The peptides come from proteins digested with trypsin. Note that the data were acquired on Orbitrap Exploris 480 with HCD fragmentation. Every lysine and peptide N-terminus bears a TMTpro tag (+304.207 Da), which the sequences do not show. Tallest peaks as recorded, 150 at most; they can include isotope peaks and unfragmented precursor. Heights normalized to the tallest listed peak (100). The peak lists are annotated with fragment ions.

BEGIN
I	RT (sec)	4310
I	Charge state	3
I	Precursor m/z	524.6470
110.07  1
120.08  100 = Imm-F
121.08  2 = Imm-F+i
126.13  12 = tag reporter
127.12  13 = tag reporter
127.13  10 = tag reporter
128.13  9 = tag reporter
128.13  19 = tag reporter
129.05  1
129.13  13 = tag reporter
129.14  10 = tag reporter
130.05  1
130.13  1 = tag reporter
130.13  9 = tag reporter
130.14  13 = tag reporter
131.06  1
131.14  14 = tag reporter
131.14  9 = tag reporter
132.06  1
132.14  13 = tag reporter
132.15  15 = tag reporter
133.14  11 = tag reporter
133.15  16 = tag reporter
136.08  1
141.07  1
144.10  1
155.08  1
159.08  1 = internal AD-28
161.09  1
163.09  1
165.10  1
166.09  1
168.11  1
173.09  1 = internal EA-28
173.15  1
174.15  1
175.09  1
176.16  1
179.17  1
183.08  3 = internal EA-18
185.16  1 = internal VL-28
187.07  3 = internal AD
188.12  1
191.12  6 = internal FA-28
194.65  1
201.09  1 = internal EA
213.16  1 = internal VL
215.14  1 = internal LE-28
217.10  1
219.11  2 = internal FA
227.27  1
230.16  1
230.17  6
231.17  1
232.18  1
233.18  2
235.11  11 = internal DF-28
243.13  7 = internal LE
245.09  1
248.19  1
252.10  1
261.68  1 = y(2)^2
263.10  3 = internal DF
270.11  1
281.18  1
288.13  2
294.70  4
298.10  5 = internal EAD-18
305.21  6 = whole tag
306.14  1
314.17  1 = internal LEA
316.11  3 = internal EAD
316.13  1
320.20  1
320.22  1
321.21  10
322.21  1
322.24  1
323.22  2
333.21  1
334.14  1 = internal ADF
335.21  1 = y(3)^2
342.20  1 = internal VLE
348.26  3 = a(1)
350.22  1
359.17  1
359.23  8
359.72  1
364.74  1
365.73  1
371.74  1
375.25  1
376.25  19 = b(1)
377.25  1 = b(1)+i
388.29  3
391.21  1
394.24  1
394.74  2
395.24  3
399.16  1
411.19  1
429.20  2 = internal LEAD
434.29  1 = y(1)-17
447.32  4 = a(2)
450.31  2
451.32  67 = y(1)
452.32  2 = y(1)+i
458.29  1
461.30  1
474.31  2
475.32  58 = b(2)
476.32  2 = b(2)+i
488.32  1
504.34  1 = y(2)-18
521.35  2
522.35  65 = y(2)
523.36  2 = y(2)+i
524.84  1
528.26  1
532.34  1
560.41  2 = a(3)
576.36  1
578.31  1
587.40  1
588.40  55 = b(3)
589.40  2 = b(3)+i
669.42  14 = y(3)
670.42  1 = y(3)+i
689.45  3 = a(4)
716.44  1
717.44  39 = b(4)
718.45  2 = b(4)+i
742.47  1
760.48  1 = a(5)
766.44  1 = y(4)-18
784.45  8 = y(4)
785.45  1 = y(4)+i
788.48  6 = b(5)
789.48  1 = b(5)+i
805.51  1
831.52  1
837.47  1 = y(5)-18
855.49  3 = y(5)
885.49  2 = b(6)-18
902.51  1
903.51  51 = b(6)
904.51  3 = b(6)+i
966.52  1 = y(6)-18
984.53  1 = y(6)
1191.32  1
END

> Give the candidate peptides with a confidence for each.
AVLEADFAK - 0.99